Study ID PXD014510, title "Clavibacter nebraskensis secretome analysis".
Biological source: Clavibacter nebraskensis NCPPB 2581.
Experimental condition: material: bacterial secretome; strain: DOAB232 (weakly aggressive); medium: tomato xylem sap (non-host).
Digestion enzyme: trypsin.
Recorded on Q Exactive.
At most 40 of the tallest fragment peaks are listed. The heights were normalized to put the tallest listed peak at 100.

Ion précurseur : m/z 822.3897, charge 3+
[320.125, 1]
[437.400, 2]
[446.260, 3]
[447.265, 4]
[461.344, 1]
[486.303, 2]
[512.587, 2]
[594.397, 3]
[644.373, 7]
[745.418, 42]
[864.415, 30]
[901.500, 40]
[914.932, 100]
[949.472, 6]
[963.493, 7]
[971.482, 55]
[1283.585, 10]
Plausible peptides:
* YSSWITGNTSDATSAGVTGTPTLR, carrying a sodium ion in place of a proton (+21.982 Da) at an undetermined site (prob. 0.40)
* another sequence or form (prob. 0.60)
Observed mass: 2464.147 Da
Fragment annotation:
b3-H2O+ 320.125
y4+ 486.303
y6+ 644.373
y7+ 745.418
y18++ 864.415
y9+ 901.500
y19++ 914.932
y20++ 971.482